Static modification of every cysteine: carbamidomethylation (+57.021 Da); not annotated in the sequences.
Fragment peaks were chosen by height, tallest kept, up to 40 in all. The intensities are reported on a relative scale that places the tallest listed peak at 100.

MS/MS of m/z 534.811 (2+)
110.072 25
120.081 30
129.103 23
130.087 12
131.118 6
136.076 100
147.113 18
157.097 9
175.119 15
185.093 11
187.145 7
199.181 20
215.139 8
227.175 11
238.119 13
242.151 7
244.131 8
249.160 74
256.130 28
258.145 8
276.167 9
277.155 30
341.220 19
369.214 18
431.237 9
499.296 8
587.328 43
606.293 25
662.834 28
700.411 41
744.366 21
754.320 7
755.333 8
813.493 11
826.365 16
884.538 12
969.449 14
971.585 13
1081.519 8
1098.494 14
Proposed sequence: PSAIIGVAGAGR 99%
PTMs: none
Chemical formula: C46H81N15O14
Calculated mass: 1067.6087 Da
Explained intensity: 29%
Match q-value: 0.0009
Observed mass: 1067.607 Da
Order not shown by the fragments: P1-S2, G6-V7, A8-G11
Peaks accounted for: 157.097 (a2), 175.119 (y1), 185.093 (b2), 238.119 (b3-H2O), 256.130 (b3), 341.220 (a4), 369.214 (b4), 431.237 (y5), 587.328 (y7), 700.411 (y8), 813.493 (y9), 884.538 (y10)

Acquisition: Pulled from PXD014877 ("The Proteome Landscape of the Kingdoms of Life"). A survey of the proteomes of about 100 taxonomically diverse organisms from all kingdoms of life (bacteria, archaea, protists, fungi, plants, animals), measured with one standardized workflow using a microstructured chromatography column. Eukaryotic digests were split into 8 high-pH reversed-phase fractions, while prokaryotes were measured as single runs. The data are used to compare proteome composition across species and to train peptide property prediction. Proteolytic enzyme: trypsin. The peptide ions were fragmented by HCD; the mass spectrometer was Q Exactive.